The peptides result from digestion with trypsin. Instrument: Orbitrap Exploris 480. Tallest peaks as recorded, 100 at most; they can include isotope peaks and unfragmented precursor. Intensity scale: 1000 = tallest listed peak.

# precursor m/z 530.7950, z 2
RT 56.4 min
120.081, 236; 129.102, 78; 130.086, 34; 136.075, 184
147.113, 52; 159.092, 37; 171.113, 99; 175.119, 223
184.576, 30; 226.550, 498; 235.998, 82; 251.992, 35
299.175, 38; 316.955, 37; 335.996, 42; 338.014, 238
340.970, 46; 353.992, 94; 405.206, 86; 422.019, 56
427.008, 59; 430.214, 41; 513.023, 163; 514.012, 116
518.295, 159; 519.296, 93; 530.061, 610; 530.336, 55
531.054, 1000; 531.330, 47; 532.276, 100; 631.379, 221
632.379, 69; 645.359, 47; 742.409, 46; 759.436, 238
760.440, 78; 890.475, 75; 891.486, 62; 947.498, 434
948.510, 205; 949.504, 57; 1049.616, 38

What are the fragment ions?
b2 = 171.113, y1 = 175.119, y3 = 405.206, b4 = 430.214, y4 = 518.295, y4 isotope = 519.296, y5 = 631.379, y5 isotope = 632.379, y6-NH3 = 742.409, y6 = 759.436, y6 isotope = 760.440, y7 = 890.475, y7 isotope = 891.486, y8 = 947.498

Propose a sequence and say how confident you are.
IGMQLLTER [firm, 99%]

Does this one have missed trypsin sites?
Zero.

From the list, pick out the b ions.
b2 and b4.

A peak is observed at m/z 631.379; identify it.
The peak at m/z 631.379 is assigned to y5, which represents the last 5 residues (LLTER), charge 1+.

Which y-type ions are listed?
y1, y3, y4, y5, y6, y7 and y8.